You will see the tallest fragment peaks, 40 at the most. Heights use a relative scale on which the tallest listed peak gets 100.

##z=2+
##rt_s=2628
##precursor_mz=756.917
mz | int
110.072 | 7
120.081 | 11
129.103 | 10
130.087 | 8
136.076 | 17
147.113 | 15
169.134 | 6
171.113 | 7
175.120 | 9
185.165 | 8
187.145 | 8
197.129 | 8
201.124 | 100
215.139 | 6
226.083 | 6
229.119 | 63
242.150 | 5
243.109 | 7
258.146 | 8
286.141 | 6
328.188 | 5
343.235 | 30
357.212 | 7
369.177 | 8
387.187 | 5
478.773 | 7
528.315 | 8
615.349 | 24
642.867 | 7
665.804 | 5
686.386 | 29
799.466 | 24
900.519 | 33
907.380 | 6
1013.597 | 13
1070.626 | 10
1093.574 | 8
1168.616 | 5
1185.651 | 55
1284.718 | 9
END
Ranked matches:
- DIVDGLTLASGQPVK, 99%
PTMs: none | Formula: C66H113N17O23 | Intensity explained: 81% | Backbone bonds with an ion: 11 of 14 | Organism: Gibberella zeae | Stretches of unproven order: D1-I2, G11-Q12, P13-V14
Peaks accounted for: 147.11: y1, 343.24: y3, 528.32: y5, 615.35: y6, 686.39: y7, 799.47: y8, 900.52: y9, 1013.60: y10, 1070.63: y11, 1185.65: y12, 1284.72: y13, 642.87: y13++, 229.12: b2, 328.19: b3, 129.10: y1-H2O, 130.09: y1-NH3, 1168.62: y12-NH3, 201.12: a2, 169.13: internal PV-CO, 171.11: internal GL, 187.15: internal LT-CO, 197.13: internal PV, 215.14: internal LT, 286.14: internal DGL, 387.19: internal DGLT

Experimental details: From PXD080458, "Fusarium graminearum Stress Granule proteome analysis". This sample is of Fusarium graminearum origin. Sample conditions: extract: stress granule-enriched fraction. Enzymatic digestion was performed using trypsin. Instrument = Q Exactive.